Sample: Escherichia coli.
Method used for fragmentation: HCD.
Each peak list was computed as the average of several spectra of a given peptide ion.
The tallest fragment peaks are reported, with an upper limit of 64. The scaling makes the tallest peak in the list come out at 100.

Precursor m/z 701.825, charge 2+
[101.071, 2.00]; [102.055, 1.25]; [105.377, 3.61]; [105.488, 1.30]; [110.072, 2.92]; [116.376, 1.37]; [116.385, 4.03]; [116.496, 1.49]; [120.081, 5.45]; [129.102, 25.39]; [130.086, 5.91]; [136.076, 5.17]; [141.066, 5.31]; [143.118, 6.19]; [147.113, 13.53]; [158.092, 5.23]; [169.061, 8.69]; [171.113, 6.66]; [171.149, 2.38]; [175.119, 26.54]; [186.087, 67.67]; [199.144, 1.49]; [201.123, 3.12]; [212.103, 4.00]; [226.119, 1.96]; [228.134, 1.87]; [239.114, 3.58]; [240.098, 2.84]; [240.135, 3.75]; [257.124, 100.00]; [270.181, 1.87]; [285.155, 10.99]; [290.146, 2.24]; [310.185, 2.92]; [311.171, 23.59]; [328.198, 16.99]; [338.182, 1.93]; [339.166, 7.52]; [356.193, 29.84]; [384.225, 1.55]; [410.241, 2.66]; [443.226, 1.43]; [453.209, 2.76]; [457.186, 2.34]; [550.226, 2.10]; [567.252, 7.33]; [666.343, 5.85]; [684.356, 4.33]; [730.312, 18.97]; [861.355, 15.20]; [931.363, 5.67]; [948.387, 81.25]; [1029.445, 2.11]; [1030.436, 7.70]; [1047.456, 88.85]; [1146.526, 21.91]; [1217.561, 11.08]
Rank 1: ANAVVSMYNYDR
Chance of being right: 99%
Monoisotopic mass: 1401.6347 Da; Bond coverage: 10 of 11; From protein: Uncharacterized protein YgeY (ygeY, P65807); Protein positions: 288-299; Organism: Escherichia coli
Annotated peaks: y(1) 175.119, y(2) 290.146, y(3) 453.209, y(4) 567.252, y(5) 730.312, y(6) 861.355, y(7) 948.387, y(8) 1047.456, y(9) 1146.526, y(10) 1217.561, b(2) 186.087, b(3) 257.124, b(4) 356.193, y(4)-NH3 550.226, y(7)-NH3 931.363, y(8)-H2O 1029.445, y(8)-NH3 1030.436, b(2)-NH3 169.061, b(3)-H2O 239.114, b(3)-NH3 240.098, b(4)-H2O 338.182, b(4)-NH3 339.166, a(2) 158.092, a(4) 328.198, int. AV-CO 143.118, int. AV 171.113, int. VV-CO 171.149, int. VV 199.144, int. AVV 270.181, int. NAV 285.155, int. NAVV 384.225, imm Y 136.076